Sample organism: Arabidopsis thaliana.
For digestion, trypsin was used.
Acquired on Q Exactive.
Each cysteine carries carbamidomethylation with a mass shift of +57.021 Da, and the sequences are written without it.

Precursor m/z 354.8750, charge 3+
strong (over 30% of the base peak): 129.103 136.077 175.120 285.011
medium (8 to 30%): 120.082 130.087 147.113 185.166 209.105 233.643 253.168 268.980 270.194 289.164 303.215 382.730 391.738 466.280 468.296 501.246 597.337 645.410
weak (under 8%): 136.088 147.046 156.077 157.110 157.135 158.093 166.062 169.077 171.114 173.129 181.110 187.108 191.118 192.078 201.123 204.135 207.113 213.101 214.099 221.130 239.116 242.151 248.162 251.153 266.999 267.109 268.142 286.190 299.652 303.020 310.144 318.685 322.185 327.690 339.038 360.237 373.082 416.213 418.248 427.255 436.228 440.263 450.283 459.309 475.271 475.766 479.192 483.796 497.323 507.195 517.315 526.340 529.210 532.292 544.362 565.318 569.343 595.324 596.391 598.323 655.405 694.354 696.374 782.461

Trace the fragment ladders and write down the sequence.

The precursor at m/z 354.8750, charge 3+, has a neutral mass of 1061.603 Da.

y-ion ladder, read starting at the C-terminus, from H2O plus a proton (19.018):
y1 175.120: +156.102 = R
y2 303.215: +128.095 = K
y3 466.280: +163.065 = Y
y4 595.324: +129.044 = E
y5 696.374: +101.050 = T
Delta (MH+ - last y): 366.24 = a gap of unknown composition

b series, reading in from the N-terminus, initial value a proton (1.007):
b2 270.194: +269.187 = possibly L/I + R
b4 468.296: +198.102 = possibly P + T
b5 597.337: +129.041 = E
Gap from the last b ion to MH+ - H2O: 447.26 = a gap of unknown composition

From b 270.194, y 696.374 and the neutral mass: 97.05 = P

What the steps support is (269.187 Da)PTEYKR; they leave the rest open.

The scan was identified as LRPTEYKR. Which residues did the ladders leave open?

LR accounts for the 269.187 gap (calc. 269.185).
Its calculated mass is 1061.598 Da, and the precursor gives 1061.603.

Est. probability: 0.99
Ions assigned: 175.12 = y1, 303.22 = y2, 466.28 = y3, 233.64 = y3^2, 595.32 = y4, 696.37 = y5, 475.27 = y7^2, 270.19 = b2, 468.30 = b4, 597.34 = b5, 157.11 = y1-H2O, 158.09 = y1-NH3, 286.19 = y2-NH3, 289.16 = y4-H2O^2, 253.17 = b2-NH3, 450.28 = b4-H2O, 569.34 = a5, 136.08 = immonium Y